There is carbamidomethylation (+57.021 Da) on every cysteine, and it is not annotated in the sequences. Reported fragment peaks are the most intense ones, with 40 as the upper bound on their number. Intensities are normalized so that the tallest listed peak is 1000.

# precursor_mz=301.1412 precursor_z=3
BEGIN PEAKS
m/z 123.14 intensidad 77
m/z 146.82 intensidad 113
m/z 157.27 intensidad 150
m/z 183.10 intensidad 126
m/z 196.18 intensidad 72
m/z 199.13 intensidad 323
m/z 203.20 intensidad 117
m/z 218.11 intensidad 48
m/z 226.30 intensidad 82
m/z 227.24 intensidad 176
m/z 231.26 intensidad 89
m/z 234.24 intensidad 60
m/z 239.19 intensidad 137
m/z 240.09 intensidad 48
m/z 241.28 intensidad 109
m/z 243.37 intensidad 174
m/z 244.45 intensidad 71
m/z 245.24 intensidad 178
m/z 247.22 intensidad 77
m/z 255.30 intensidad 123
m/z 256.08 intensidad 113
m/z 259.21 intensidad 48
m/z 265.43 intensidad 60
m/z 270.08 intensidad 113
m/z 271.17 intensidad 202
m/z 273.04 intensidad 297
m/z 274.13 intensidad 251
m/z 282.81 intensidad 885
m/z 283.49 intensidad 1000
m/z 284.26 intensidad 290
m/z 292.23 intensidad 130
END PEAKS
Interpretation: none found
Measured neutral mass: 900.402 Da

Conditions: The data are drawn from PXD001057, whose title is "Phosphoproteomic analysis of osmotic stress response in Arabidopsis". organism=Arabidopsis thaliana. Experimental condition: strain: Columbia-0; genotype: wild type; time: 10 d growth, 5 min treatment; medium: modified Murashige and Skoog liquid medium with 1% sucrose; extract: soluble fraction, phosphopeptides enriched by TiO2; fraction: SCX fraction 6. Instrument | LTQ Orbitrap. Low-resolution MS/MS; allow 0.5 m/z on fragment masses.